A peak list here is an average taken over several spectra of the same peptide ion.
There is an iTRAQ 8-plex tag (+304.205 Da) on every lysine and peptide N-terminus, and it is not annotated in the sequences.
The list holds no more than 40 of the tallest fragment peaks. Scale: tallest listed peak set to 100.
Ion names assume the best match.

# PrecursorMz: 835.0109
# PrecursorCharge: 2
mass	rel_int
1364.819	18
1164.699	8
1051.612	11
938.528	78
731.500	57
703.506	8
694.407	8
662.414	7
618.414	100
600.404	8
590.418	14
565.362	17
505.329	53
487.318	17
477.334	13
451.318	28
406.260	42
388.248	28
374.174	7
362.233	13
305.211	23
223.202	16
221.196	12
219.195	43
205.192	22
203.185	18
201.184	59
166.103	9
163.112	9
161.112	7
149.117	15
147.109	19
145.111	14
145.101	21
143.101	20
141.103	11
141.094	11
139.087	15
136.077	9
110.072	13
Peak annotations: 451.318 y1, 565.362 y2, 694.407 y3, 938.528 y5, 1051.612 y6, 1164.699 y7, 406.260 b1, 505.329 b2, 618.414 b3, 731.500 b4, 487.318 b2-H2O, 600.404 b3-H2O, 477.334 a2, 590.418 a3, 703.506 a4, 374.174 PFE internal, 305.211 whole tag
Top hit: TVLIPFENK (prob. 99%)
PTMs: only the fixed ones | Chemical formula: C64[13C]14H129N17[15N]2O20 | Theoretical neutral mass: 1668.0072 Da | Matched intensity: 55% | From protein: Lon protease (lon, P0A9M0) | Protein positions: 733-741 | Residues the ladder does not order: P5-F6

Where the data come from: This sample is of Escherichia coli origin. Fragmentation = HCD.